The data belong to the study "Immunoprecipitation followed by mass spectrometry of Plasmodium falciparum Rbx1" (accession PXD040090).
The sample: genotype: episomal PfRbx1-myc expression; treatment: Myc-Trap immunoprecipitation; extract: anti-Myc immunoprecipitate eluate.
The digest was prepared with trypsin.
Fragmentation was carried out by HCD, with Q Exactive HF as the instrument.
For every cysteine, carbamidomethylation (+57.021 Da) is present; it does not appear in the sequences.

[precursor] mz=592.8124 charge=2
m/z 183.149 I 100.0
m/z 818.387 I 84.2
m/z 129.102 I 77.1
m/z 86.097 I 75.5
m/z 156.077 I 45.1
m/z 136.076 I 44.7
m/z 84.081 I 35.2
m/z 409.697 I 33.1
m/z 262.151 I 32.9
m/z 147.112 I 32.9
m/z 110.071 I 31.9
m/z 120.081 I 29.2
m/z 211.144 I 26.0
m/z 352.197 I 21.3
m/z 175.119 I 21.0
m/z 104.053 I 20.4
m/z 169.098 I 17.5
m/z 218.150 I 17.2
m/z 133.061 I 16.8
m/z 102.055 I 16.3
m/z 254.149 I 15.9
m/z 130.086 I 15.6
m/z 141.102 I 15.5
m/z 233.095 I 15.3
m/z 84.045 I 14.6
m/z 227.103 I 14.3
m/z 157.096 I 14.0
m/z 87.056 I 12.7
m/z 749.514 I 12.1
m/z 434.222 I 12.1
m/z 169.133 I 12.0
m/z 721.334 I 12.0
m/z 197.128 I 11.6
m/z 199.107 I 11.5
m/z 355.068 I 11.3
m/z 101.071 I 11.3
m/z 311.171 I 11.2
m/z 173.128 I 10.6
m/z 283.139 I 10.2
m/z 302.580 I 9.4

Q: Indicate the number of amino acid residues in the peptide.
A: The peptide is 12 residues long.

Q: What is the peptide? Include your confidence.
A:
#1 GVPLPESASEAK [0.99]

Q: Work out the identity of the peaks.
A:
imm E-H2O: 84.045
imm K-NH3: 84.081
imm L/I: 86.097
imm E: 102.055
a2: 129.102
y1-NH3: 130.086
y1: 147.112
b2: 157.096
y2: 218.150
b3: 254.149
y8 2+: 409.697
y4: 434.222
y7: 721.334
y8: 818.387